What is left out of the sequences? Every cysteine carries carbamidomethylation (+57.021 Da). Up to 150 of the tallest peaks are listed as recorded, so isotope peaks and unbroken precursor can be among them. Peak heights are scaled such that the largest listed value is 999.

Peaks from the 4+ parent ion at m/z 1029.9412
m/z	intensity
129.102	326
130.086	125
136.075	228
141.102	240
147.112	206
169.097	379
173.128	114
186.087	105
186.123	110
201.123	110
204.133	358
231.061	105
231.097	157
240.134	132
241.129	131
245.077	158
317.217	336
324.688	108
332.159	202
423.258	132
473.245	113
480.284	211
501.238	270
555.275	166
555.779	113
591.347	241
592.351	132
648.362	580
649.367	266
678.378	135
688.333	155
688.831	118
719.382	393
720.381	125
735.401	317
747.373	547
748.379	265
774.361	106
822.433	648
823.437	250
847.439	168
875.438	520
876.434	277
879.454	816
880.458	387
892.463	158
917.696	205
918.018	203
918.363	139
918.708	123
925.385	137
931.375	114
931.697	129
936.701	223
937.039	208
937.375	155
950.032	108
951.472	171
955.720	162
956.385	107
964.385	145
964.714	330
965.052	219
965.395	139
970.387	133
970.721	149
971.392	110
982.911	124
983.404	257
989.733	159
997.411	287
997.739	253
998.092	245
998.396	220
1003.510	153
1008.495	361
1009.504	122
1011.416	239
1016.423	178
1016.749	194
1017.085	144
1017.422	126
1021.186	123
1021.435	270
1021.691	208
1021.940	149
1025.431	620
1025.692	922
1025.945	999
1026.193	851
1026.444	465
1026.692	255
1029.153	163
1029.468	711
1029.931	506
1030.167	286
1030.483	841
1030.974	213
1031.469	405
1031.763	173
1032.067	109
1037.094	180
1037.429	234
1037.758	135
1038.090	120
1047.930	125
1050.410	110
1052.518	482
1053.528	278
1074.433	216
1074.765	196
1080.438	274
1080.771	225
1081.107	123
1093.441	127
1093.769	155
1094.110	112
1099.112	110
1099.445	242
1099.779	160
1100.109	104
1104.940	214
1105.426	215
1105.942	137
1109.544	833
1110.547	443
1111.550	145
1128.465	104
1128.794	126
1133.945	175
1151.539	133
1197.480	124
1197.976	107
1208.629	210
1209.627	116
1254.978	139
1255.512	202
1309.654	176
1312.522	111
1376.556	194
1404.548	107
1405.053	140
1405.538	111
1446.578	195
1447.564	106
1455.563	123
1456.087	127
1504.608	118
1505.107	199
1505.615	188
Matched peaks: no ion series assigned
Best candidate: not identified
Observed mass: 4115.736 Da

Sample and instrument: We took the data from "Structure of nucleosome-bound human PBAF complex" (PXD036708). Sample organism: Homo sapiens. Recorded for this sample: strain: Expi293F; material: purified recombinant PBAF complex bound to acetylated nucleosome; treatment: DSS cross-linking with ADP-BeF3. The digest was prepared with trypsin. Data were collected with HCD fragmentation on Q Exactive.